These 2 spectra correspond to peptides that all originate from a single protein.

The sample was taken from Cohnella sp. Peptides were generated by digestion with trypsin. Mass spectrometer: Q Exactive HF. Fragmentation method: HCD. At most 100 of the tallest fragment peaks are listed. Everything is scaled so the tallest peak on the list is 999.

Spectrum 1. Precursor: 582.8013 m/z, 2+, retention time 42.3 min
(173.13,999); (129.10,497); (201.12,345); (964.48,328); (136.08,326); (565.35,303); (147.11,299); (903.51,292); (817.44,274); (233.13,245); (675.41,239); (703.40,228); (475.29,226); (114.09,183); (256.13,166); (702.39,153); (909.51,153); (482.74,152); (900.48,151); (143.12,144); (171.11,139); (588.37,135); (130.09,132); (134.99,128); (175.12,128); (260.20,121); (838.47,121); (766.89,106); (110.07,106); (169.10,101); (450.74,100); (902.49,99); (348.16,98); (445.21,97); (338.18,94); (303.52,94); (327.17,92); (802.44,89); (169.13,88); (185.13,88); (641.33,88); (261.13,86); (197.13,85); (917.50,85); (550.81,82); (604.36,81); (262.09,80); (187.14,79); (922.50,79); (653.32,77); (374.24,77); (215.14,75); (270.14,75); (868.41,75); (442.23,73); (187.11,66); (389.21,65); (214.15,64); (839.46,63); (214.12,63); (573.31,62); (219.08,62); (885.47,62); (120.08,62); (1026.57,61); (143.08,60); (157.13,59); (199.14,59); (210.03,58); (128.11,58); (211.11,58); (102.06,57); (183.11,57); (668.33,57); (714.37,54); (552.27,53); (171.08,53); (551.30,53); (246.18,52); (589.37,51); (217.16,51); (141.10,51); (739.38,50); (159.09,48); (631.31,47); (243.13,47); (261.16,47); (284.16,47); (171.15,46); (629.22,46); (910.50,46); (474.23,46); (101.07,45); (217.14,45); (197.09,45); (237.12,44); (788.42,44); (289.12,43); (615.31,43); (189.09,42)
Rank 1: SIM[+15.9949]NDITNLK (0.99)
Fragment ions:
129.10,y1-H2O+
130.09,y1-NH3+
147.11,y1+
173.13,a2+
183.11,b2-H2O+
201.12,b2+
260.20,y2+
284.16,b3-CH4SO+
348.16,b3+
374.24,y3+
450.74,y8-CH4SO++
474.23,y8-NH3++
475.29,y4+
482.74,y8++
588.37,y5+
703.40,y6+
817.44,y7+
900.48,y8-CH4SO+
964.48,y8+

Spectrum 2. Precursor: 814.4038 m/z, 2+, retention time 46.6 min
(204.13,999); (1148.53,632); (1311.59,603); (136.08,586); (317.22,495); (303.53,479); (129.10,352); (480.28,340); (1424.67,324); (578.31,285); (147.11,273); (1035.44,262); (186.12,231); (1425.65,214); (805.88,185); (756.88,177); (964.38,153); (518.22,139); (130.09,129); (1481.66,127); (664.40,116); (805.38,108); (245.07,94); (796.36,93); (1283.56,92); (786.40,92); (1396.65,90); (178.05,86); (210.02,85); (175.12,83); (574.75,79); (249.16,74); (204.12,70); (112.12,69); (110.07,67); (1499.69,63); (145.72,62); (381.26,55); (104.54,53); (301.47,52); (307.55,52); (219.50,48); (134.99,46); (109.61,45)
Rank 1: DELDGRYDAIYIGK (0.98)
Fragment ions:
129.10,y1-H2O+
130.09,y1-NH3+
136.08,Imm-Y
147.11,y1+
186.12,y2-H2O+
204.13,y2+
245.07,b2+
317.22,y3+
480.28,y4+
518.22,b9++
578.31,y10++
664.40,y6+
756.88,y13++
805.88,prec-NH3++
964.38,b8+
1035.44,b9+
1148.53,b10+
1311.59,b11+
1424.67,b12+
1481.66,b13+

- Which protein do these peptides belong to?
  DUF5057 domain-containing protein (KB449_05050, A0ABT6TBV2, Cohnella hashimotonis).